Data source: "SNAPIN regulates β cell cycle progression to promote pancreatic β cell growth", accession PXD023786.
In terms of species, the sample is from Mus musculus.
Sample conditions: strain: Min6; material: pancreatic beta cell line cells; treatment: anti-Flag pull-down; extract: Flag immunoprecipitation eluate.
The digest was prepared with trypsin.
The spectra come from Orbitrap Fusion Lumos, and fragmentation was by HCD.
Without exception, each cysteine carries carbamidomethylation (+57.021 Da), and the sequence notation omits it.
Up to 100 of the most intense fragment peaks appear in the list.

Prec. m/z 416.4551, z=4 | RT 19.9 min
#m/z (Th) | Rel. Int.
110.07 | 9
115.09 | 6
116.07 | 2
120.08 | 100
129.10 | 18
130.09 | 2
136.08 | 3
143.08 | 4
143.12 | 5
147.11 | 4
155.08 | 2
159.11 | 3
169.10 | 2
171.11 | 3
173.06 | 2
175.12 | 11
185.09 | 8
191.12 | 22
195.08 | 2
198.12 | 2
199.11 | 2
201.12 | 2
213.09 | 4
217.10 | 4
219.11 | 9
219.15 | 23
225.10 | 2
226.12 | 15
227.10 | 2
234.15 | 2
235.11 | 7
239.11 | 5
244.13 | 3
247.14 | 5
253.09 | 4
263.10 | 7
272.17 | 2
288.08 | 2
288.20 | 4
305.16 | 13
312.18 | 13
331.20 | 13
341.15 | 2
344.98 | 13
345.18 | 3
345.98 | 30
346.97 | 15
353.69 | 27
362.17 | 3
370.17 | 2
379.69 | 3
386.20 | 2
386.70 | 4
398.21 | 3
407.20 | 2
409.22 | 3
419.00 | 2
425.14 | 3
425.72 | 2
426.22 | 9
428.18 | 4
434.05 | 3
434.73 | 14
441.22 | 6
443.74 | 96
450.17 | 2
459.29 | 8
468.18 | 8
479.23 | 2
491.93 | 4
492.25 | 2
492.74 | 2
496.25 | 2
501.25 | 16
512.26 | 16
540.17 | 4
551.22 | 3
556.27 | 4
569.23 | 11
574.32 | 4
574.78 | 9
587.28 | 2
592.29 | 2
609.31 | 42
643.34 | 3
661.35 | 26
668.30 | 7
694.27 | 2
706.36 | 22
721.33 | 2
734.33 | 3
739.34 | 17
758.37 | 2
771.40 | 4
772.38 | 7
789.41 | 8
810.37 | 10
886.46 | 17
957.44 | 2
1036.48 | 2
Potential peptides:
1. FAAVTHSQDPPAEHR | 99%
Mods: none
Calculated monoisotopic mass: 1661.7910 Da
Explained intensity: 37%
Backbone bonds with an ion: 10 of 14
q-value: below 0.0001
From protein: Major facilitator superfamily domain-containing protein 10 (Mfsd10, Q9D2V8)
Protein's organism: Mus musculus
Ions assigned:
ion	m/z
imm. F	120.08
y5	609.31
y6(2+)	353.69
y6	706.36
a2	191.12
y4	512.26
y2	312.18
y5(2+)	305.16
y1	175.12
imm. H	110.07
b2	219.11
int(HSQD)	468.18
y3	441.22
int(SQDP)	428.18
int(AVTH)	409.22
y14(4+)	379.69
y14(2+)	758.37
y5-NH3	592.29
y10(2+)	587.28
int(QDP)	341.15
b9(2+)	479.23
b9	957.44
y9	1036.48
Likely also present: VFDPQSDKPSK (3+, m/z 416.55): y1 147.11, y2 234.15, b2 247.14, y3 331.20, b3 362.17, y4 459.29, y5 574.32, y6 661.35, y7 789.41, y8 886.46